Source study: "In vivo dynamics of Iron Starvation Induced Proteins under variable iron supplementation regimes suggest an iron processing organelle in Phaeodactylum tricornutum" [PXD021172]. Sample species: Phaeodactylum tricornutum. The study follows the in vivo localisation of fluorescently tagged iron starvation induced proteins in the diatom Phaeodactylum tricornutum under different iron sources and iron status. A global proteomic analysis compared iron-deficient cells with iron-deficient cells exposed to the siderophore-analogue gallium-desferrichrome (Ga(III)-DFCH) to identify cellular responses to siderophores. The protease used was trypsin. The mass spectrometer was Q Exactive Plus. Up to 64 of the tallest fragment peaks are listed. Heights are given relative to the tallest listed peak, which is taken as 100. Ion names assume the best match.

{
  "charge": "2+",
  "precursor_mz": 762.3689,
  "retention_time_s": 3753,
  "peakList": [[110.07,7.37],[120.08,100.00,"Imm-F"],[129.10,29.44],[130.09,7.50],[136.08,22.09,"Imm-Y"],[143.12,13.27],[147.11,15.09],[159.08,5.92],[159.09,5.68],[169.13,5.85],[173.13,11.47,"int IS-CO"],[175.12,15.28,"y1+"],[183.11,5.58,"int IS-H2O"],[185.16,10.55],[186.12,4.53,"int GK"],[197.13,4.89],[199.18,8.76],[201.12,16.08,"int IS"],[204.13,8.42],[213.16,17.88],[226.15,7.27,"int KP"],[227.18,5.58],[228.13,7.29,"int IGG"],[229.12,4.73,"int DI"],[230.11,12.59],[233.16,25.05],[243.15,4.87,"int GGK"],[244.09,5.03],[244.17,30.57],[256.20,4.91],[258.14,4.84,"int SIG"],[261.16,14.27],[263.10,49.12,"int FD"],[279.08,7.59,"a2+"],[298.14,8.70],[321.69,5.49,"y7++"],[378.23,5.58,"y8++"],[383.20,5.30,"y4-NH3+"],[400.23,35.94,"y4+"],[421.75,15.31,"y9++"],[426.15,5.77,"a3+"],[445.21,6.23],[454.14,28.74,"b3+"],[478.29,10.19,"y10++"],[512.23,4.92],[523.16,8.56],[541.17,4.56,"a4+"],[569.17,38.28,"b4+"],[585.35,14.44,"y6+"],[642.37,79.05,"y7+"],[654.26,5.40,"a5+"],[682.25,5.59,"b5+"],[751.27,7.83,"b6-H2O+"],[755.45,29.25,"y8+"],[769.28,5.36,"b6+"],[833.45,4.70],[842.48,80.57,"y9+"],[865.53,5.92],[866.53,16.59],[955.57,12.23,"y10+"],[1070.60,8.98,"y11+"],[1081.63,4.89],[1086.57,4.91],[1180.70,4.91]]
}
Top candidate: C(+39.99)YFDISIGGKPAGR
Confidence: 0.70
Lower-ranked matches: another sequence or form (confidence 0.30)
Precursor neutral mass: 1522.723 Da